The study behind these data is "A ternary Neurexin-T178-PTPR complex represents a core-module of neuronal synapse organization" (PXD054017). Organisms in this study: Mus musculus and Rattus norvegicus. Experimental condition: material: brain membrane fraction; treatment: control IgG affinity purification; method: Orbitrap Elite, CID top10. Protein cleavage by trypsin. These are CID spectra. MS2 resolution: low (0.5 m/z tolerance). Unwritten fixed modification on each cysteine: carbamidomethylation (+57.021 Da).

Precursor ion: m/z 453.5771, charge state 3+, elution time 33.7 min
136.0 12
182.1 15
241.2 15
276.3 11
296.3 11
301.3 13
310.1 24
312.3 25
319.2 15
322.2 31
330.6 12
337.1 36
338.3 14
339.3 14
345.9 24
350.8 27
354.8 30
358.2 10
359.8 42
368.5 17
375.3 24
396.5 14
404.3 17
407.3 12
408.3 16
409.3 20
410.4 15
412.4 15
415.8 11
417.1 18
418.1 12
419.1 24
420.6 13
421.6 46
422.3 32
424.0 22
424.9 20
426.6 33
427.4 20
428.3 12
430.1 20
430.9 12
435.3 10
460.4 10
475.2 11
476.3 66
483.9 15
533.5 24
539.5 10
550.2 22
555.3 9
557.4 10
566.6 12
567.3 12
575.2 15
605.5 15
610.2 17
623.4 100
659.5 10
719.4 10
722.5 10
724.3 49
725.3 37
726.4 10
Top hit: [Formyl]-QKHQSVFTVTR 80% / QK[Formyl]HQSVFTVTR 5%
These differ only in where the modification sits.
Measured neutral mass: 1357.709 Da
Assignments, assuming the first:
136.0 12 ?
182.1 15 ?
241.2 15 ?
276.3 11 ?
296.3 11 ?
301.3 13 ?
310.1 24 ?
312.3 25 y5^2
319.2 15 b5^2
322.2 31 ?
330.6 12 ?
337.1 36 ?
338.3 14 ?
339.3 14 ?
345.9 24 ?
350.8 27 ?
354.8 30 ?
358.2 10 y3-NH3
359.8 42 b6-H2O^2
368.5 17 ?
375.3 24 y3
396.5 14 ?
404.3 17 b3-H2O
407.3 12 ?
408.3 16 ?
409.3 20 ?
410.4 15 ?
412.4 15 ?
415.8 11 ?
417.1 18 ?
418.1 12 ?
419.1 24 ?
420.6 13 ?
421.6 46 ?
422.3 32 b3
424.0 22 ?
424.9 20 ?
426.6 33 ?
427.4 20 ?
428.3 12 ?
430.1 20 ?
430.9 12 ?
435.3 10 ?
460.4 10 ?
475.2 11 ?
476.3 66 y4
483.9 15 ?
533.5 24 ?
539.5 10 ?
550.2 22 b4
555.3 9 ?
557.4 10 ?
566.6 12 ?
567.3 12 ?
575.2 15 ?
605.5 15 ?
610.2 17 ?
623.4 100 y5
659.5 10 ?
719.4 10 ?
722.5 10 y6
724.3 49 ?
725.3 37 ?
726.4 10 ?